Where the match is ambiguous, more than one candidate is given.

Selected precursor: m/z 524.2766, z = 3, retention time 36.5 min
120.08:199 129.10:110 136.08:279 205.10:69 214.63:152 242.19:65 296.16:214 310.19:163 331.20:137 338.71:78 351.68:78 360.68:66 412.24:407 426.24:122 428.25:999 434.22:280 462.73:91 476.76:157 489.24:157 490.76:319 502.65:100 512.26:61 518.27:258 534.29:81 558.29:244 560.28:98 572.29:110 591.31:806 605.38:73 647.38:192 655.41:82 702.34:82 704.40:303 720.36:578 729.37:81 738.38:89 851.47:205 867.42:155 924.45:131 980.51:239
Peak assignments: y3 331.20 | y4 428.25 | y4++ 214.63 | y5 591.31 | y5++ 296.16 | y6 720.36 | y6++ 360.68 | y7 867.42 | y7++ 434.22 | y8 924.45 | y8++ 462.73 | y12++ 729.37 | b2 242.19 | b4 534.29 | b5 647.38 | b6 704.40 | b7 851.47 | b7++ 426.24 | b8 980.51 | b8++ 490.76 | b9++ 572.29 | y1-H2O 129.10 | y6-H2O 702.34 | y6-H2O++ 351.68 | parent-H2O+++ 518.27 | internal-GF 205.10 | imm(F) 120.08 | imm(Y) 136.08
Putative IDs:
* LKEYLGFEYPPSK	very high
Elemental formula: C76H111N15O21 | Precursor error: +0.0 ppm | Matched intensity: 79%

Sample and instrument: The sample: run type: standard. The spectra were recorded with HCD fragmentation. Origin: chemical peptide synthesis.